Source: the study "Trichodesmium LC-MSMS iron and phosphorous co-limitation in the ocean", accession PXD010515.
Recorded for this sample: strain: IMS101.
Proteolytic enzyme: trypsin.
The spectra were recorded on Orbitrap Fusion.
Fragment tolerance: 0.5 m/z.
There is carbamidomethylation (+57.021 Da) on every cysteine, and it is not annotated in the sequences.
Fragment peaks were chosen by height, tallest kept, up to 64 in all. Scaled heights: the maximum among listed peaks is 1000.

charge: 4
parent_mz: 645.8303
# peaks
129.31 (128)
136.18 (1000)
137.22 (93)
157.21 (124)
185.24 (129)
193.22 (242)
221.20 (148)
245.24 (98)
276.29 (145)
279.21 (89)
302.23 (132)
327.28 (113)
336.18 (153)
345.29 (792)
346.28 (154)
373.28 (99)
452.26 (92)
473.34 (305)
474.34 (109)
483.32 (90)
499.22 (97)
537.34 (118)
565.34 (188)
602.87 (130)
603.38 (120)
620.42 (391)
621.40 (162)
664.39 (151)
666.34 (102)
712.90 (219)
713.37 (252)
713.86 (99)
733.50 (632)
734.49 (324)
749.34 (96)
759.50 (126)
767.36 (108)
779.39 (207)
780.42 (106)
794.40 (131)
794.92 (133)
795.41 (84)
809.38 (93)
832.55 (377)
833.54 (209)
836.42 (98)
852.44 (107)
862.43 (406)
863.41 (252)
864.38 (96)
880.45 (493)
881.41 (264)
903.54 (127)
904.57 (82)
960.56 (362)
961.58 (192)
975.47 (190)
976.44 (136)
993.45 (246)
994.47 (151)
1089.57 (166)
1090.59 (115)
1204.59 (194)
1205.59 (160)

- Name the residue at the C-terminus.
  Lysine (K)

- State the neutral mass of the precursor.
  Neutral mass: 2579.292 Da; formula: (m/z − 1.00728) × 4.

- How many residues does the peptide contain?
  23 residues in total.

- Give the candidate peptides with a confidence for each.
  {"LAENHVDTLYGYDEGAVLFKPTK": "firm, 99%"}

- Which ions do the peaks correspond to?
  [(345.29, "y3+"), (473.34, "y4+"), (620.42, "y5+"), (733.50, "y6+"), (832.55, "y7+"), (903.54, "y8+"), (960.56, "y9+"), (1089.57, "y10+"), (1204.59, "y11+"), (602.87, "y11++"), (713.37, "y13++"), (794.40, "y14++"), (185.24, "b2+"), (565.34, "b5+"), (664.39, "b6+"), (779.39, "b7+"), (880.45, "b8+"), (993.45, "b9+"), (862.43, "b8-H2O+"), (975.47, "b9-H2O+"), (157.21, "a2+"), (537.34, "a5+"), (852.44, "a8+"), (136.18, "imm Y"), (474.34, "y4+ isotope"), (621.40, "y5+ isotope"), (734.49, "y6+ isotope"), (780.42, "b7+ isotope"), (833.54, "y7+ isotope"), (881.41, "b8+ isotope"), (904.57, "y8+ isotope"), (961.58, "y9+ isotope"), (976.44, "b9-H2O+ isotope"), (994.47, "b9+ isotope"), (1090.59, "y10+ isotope"), (1205.59, "y11+ isotope")]

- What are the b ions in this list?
  b2, b5, b6, b7, b8 and b9.

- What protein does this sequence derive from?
  Phosphoribosyl-AMP cyclohydrolase (Tery_2918, Q110I9), residues 57 to 79.

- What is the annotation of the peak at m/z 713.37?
  The ion observed at m/z 713.37 is y13++. It represents the last 13 residues (GYDEGAVLFKPTK), charge 2+.

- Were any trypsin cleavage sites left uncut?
  There are none.